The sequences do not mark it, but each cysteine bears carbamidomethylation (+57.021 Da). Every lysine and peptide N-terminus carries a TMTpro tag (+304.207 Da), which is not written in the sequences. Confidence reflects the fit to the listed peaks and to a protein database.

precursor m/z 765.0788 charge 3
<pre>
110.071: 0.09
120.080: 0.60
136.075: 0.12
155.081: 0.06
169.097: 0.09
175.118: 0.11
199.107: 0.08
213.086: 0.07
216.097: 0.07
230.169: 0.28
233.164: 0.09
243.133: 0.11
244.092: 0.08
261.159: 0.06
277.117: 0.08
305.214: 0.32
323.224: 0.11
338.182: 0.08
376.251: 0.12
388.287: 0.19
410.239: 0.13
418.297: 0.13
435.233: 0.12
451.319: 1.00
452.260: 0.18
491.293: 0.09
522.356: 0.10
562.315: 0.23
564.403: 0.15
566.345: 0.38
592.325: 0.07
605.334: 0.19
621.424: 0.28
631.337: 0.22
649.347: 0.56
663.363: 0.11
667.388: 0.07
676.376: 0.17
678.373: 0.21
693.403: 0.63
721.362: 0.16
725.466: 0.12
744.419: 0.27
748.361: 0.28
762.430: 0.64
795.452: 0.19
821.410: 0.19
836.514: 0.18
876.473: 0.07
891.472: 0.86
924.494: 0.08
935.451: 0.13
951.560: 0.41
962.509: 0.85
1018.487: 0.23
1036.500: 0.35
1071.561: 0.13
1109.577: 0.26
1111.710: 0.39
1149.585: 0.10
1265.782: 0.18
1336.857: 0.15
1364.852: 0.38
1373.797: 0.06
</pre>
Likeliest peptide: AAN(+0.98)SLEAFIFETQDK
Probability correct: 98%
Lower-ranked matches: nothing close
PTMs: deamidation on N3
Elemental formula: C91[13C]14H163N19[15N]4O33
Calculated mass: 2292.2135 Da
Mass error: +0.5 ppm
Cleavages seen: 12 of 14
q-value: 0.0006
Observed mass: 2292.215 Da
Matched peaks: 451.319 = y1, 566.345 = y2, 795.452 = y4, 924.494 = y5, 1071.561 = y6, 376.251 = b1, 562.315 = b3, 649.347 = b4, 762.430 = b5, 891.472 = b6, 962.509 = b7, 1109.577 = b8, 631.337 = b4-18, 744.419 = b5-18, 216.097 = int. QD-28, 233.164 = int. FI-28, 243.133 = int. LE, 244.092 = int. QD, 261.159 = int. FI, 277.117 = int. FE, 120.080 = imm. F, 305.214 = cleaved tag

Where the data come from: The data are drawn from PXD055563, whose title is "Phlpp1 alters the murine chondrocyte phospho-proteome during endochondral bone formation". Sample origin: Mus musculus. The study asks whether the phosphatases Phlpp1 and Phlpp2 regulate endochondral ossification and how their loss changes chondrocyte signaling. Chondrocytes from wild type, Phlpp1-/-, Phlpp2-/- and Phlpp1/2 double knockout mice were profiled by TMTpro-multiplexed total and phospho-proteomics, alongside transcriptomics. Sample details: material: chondrocytes; extract: total protein (unenriched); fraction: 01. The proteins were cleaved with trypsin. The data come from Orbitrap Fusion Lumos.